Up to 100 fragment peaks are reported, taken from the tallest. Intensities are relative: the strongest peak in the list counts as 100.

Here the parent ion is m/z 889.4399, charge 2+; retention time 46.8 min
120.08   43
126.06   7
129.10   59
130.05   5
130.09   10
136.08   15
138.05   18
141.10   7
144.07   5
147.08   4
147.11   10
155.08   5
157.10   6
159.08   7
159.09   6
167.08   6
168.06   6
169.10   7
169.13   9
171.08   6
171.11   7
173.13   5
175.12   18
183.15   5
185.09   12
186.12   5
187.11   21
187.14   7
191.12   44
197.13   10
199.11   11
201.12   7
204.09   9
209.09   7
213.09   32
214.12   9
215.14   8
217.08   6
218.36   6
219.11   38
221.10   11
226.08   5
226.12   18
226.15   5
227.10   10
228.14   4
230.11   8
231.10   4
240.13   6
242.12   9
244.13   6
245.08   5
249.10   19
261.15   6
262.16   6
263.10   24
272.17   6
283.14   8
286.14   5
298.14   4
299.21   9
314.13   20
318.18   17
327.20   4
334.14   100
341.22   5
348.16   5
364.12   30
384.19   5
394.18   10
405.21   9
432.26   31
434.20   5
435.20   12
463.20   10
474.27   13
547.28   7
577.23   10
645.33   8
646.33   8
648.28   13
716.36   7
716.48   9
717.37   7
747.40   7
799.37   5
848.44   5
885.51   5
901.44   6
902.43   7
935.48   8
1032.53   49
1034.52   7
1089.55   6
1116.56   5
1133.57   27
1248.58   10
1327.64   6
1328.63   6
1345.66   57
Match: AFDVPDTPSTTVDSVAR - high
Chemical formula: C76H120N20O29
Error: +6.9 ppm
Intensity explained: 38%
Bonds covered: 11 of 16
Peptide ends: one end was not made by the enzyme
Stretches of unproven order: A1-F2, P5-D6, T11-V12, S14-A16
Annotation: 334.14 [b_3]; 1345.66 [y_13]; 1032.53 [y_10]; 191.12 [a_2]; 120.08 [Imm-F]; 219.11 [b_2]; 432.26 [y_4]; 1133.57 [y_11]; 314.13 [int. PDT]; 175.12 [y_1]; 935.48 [y_9]; 547.28 [y_5]; 747.40 [y_7]; 1328.63 [y_13-NH3]; 1327.64 [y_13-H2O]; 848.44 [y_8]; 1116.56 [y_11-NH3]

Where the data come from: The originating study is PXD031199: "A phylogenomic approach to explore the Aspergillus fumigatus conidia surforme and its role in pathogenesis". Experimental condition: material: conidial surface peptides (trypsin shaving); medium: potato dextrose agar. The digest was prepared with trypsin. Source instrument: Q Exactive HF.